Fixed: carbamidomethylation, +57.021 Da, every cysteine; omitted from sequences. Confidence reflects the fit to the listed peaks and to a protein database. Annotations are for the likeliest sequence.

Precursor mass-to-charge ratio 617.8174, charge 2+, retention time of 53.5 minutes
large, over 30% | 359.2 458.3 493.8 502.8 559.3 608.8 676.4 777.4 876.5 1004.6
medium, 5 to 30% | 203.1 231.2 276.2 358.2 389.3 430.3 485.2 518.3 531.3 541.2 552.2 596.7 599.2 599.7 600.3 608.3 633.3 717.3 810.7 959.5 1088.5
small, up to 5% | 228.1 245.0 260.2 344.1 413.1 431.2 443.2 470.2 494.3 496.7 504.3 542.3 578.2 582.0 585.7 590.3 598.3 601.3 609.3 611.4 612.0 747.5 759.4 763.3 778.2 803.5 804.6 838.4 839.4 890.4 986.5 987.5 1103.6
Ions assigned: a2 at 203.1, b2 at 231.2, y2 at 276.2, b3 at 359.2, y3 at 389.3, a4 at 430.3, b4 at 458.3, y9-H2O^2 at 493.8, y9^2 at 502.8, y4 at 518.3, a5 at 531.3, b5-H2O at 541.2, b5 at 559.3, b6-H2O at 598.3, b6-NH3 at 599.2, p-H2O^2 at 608.8, y6 at 676.4, b7 at 717.3, y7-H2O at 759.4, y7 at 777.4, y7 isotope at 778.2, y8 at 876.5, b9 at 959.5, y9-H2O at 986.5, y9-NH3 at 987.5, y9 at 1004.6, b10 at 1088.5, y10 at 1103.6
Best match: MVQVTGTELEK, confident, 99%
PTMs: none | Molecular formula: C52H91N13O19S | Monoisotopic mass: 1233.6275 Da | Mass error: -5.9 ppm | Explained intensity: 81% | Backbone bonds with an ion: 9 of 10 | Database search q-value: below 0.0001 | Source protein: ENTH domain-containing protein (AB1Y20_006029, A0AB34J237) | Residues: 65-75 | Measured neutral mass: 1233.620 Da

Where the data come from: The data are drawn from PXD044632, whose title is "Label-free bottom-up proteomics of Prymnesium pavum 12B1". Taxonomy: Prymnesium parvum. Recorded for this sample: strain: 12B1; material: lyophilized cell pellet; extract: tryptic peptides (urea/SDS lysate). Protein digestion was performed with trypsin. For these measurements the instrument was Orbitrap Fusion and fragmentation was done by CID. Fragment masses are of low resolution, good to about 0.5 m/z.